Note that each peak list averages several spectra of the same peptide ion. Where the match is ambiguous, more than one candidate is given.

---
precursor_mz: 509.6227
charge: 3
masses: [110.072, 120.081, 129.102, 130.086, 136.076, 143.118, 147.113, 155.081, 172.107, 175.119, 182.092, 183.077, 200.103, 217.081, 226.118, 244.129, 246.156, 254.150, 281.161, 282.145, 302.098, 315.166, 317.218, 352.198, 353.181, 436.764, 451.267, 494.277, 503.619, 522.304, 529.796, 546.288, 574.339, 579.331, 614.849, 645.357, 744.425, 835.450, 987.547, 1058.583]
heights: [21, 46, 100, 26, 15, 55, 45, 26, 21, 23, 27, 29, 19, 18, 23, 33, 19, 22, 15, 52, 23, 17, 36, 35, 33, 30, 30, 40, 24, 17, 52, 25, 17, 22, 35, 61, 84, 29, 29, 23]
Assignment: QAVAVAN(+0.98)KVVNDGIK
Confidence: 0.99
Lower-ranked matches: none
Mods: deamidation on N7
Formula: C66H115N19O22
Theoretical neutral mass: 1525.8464 Da
Explained intensity: 74%
Bond coverage: 11 of 14
Source protein: Leu/Ile/Val-binding protein (livJ, P0AD96)
Residues: 80-94
Order not shown by the fragments: Q1-A2, N11-D12, G13-I14
Fragment ions: 129.102 y1-H2O+, 744.425 y7+, 645.357 y6+, 282.145 b3-NH3+, 529.796 y10++, 147.113 y1+, 494.277 y9++, 317.218 y3+, 614.849 y12++, 352.198 b4-H2O+, 244.129 int N(+0.98)K, 353.181 b4-NH3+, 436.764 y8++, 451.267 b5-H2O+, 183.077 b2-NH3+, 987.547 y9+, 182.092 b2-H2O+, 130.086 y1-NH3+, 546.288 y5+, 503.619 precursor-H2O+++, 1058.583 y10+, 579.331 y11++, 172.107 a2+, 200.103 b2+, 315.166 int AN(+0.98)K, 522.304 b6-H2O+, 281.161 b3-H2O+

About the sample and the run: Biological source: Escherichia coli. Fragmentation mode: HCD.